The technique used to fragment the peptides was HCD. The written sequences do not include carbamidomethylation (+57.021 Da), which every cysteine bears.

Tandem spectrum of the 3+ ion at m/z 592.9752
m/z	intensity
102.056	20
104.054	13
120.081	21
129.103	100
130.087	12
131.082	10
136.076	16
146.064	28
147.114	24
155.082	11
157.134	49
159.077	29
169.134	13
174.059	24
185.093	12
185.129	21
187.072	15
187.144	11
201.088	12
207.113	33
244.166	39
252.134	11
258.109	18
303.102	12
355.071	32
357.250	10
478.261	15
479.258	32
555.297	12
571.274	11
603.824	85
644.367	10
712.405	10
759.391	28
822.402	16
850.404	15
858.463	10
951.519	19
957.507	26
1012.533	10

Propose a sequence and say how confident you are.
  ALGEAEPPGPVDATDLPK [very high]

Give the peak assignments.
{"immonium E": 102.06, "y1-H2O": 129.10, "y1-NH3": 130.09, "y1": 147.11, "a2": 157.13, "b2": 185.13, "y2": 244.17, "internal-PPG": 252.13, "internal-GEA": 258.11, "y3": 357.25, "y9++": 478.26, "y11++": 555.30, "b6": 571.27, "y12++": 603.82, "y6": 644.37, "y7": 759.39, "b9": 822.40, "y8": 858.46, "y10": 1012.53}

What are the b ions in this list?
b2, b6 and b9.

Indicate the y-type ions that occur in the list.
y1, y2, y3, y6, y7, y8, y9, y10, y11 and y12.

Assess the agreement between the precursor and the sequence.
Using the theoretical m/z of 592.9720, one obtains an error of +5.4 ppm.